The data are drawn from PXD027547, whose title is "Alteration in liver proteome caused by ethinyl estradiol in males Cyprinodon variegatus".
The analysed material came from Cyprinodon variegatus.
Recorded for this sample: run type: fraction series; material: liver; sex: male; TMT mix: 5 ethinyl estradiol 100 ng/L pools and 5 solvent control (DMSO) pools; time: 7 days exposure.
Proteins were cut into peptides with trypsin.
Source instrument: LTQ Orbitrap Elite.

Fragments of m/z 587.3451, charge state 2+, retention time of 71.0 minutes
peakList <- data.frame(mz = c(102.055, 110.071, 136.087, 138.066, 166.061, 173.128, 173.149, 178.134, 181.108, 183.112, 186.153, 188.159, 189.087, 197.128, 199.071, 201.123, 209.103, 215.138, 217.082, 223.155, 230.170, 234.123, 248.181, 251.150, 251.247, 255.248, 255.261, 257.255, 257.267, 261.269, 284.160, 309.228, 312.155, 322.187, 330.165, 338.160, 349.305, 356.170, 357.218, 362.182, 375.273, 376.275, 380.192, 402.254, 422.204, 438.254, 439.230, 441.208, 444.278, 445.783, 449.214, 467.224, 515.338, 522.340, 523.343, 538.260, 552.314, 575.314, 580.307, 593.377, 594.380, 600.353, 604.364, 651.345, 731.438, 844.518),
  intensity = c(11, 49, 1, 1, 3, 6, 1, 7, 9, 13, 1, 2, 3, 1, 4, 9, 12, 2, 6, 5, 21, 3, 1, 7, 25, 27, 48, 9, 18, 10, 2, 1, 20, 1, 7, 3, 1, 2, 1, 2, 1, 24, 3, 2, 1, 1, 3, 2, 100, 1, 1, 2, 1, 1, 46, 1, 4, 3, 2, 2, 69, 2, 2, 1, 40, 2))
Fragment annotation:
Imm-E 102.06
Imm-H 110.07
a2 173.13
internal-HA-CO 181.11
b2-H2O 183.11
internal-SE-CO 189.09
internal-SE-H2O 199.07
b2 201.12
internal-HA 209.10
internal-SE 217.08
internal-LH-CO 223.16
intact tag 230.17
internal-LH 251.15
b3-H2O 312.16
internal-LHA 322.19
b3 330.17
internal-HAF 356.17
internal-ELH-H2O 362.18
y1 376.28
internal-ELH 380.19
internal-SELH 467.22
y2 523.34
a5 552.31
b5 580.31
y3 594.38
b6 651.35
y4 731.44
y5 844.52
Peptide matches:
1. LSELHAFK(tmt) (0.99)
Chemical formula: C52[13C]4H89N12[15N]O14 | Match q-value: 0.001 | Observed mass: 1172.676 Da | Stretches of unproven order: L1-S2